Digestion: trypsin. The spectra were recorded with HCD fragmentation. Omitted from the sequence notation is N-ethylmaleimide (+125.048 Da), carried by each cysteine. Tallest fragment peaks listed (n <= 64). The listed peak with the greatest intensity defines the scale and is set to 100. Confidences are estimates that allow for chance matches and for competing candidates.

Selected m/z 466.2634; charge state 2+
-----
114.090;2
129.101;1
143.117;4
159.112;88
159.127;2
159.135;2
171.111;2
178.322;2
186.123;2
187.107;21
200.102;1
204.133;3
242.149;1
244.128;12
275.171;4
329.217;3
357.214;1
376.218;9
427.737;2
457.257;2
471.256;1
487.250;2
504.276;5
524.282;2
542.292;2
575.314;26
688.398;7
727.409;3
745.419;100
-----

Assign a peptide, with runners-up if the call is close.
SVGLAQTAGK
Chance of being right: 99%

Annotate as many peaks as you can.
204.13: y2; 275.17: y3; 376.22: y4; 504.28: y5; 575.31: y6; 688.40: y7; 745.42: y8; 187.11: b2; 244.13: b3; 357.21: b4; 129.10: y1-H2O; 186.12: y2-H2O; 487.25: y5-NH3; 727.41: y8-H2O; 159.11: a2; 329.22: a4; 457.26: precursor-H2O^2; 143.12: int GL-CO; 171.11: int GL; 200.10: int AQ; 242.15: int GLA

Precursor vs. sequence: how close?
The computed m/z is 466.2640; the error is therefore -1.3 ppm.

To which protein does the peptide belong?
Signal recognition particle subunit SRP68 (Rt10032_c11g4476, A0A511KJC6, Rhodotorula toruloides), residues 47 to 56 (not unique: other genes encoding it, 2).

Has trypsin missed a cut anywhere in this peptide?
None present.

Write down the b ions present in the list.
b2, b3 and b4.